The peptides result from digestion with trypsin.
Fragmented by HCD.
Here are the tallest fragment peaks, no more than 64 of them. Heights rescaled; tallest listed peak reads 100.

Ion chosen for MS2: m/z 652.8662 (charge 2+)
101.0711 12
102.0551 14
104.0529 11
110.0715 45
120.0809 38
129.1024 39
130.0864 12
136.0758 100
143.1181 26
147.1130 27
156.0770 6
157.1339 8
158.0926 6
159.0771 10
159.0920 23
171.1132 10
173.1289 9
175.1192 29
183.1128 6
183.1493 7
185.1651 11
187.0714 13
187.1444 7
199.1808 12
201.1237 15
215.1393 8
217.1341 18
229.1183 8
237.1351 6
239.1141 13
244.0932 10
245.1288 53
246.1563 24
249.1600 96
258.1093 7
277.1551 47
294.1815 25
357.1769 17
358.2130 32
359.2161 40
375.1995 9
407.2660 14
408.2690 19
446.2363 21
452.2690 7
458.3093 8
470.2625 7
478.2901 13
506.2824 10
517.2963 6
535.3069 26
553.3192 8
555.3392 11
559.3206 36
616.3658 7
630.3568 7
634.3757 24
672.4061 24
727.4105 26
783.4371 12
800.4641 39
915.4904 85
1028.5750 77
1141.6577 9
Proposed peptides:
* YLIDQLLAEAR 99%
Intensity explained: 50%
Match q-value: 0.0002
Cleavage: one end was not made by the enzyme
Marked peaks:
101.0711: Imm-Q
102.0551: Imm-E
136.0758: Imm-Y
158.0926: y1-NH3
175.1192: y1
201.1237: internal-ID-CO
229.1183: internal-ID
244.0932: internal-DQ
246.1563: y2
249.1600: a2
277.1551: b2
357.1769: internal-IDQ
375.1995: y3
446.2363: y4
470.2625: internal-LIDQ
506.2824: y9-NH3++
559.3206: y5
672.4061: y6
783.4371: y7-NH3
800.4641: y7
915.4904: y8
1028.5750: y9
1141.6577: y10